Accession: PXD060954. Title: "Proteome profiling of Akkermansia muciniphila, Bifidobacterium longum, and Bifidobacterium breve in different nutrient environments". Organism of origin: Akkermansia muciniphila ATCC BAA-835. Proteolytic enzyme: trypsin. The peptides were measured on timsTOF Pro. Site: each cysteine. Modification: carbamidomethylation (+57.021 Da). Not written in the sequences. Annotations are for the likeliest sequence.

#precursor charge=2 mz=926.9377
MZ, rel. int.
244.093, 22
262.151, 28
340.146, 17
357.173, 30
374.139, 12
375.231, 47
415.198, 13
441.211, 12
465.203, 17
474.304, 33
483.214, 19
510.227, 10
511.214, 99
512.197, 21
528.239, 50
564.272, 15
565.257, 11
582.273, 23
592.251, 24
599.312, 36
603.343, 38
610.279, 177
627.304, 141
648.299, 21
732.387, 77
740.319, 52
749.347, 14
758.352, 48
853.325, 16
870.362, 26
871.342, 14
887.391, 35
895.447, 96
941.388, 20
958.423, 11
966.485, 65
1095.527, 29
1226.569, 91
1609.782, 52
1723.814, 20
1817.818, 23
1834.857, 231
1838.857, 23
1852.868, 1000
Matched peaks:
| m/z | ion |
|---|---|
| 262.15 | y2 |
| 375.23 | y3 |
| 474.30 | y4 |
| 603.34 | y5 |
| 732.39 | y6 |
| 895.45 | y7 |
| 966.49 | y8 |
| 1095.53 | y9 |
| 1226.57 | y10 |
| 1609.78 | y14 |
| 244.09 | b2 |
| 357.17 | b3 |
| 528.24 | b5 |
| 627.30 | b6 |
| 758.35 | b7 |
| 887.39 | b8 |
| 958.42 | b9 |
| 340.15 | b3-NH3 |
| 510.23 | b5-H2O |
| 511.21 | b5-NH3 |
| 610.28 | b6-NH3 |
| 870.36 | b8-NH3 |
| 941.39 | b9-NH3 |
| 599.31 | a6 |
| 1852.87 | prec |
Plausible peptides:
1. QDLGNVMEAYEEVLSR	99%
Modified residues: none
Molecular formula: C78H125N21O29S
Theoretical neutral mass: 1851.8673 Da
Matched intensity: 80%
Bonds covered: 12 of 15
Protein: Phosphoribosylaminoimidazole-succinocarboxamide synthase (purC, B2UP00)
Residues: 216-231
Organism: Akkermansia muciniphila
Observed mass: 1851.861 Da
Order not shown by the fragments: Q1-D2, G4-N5, S15-R16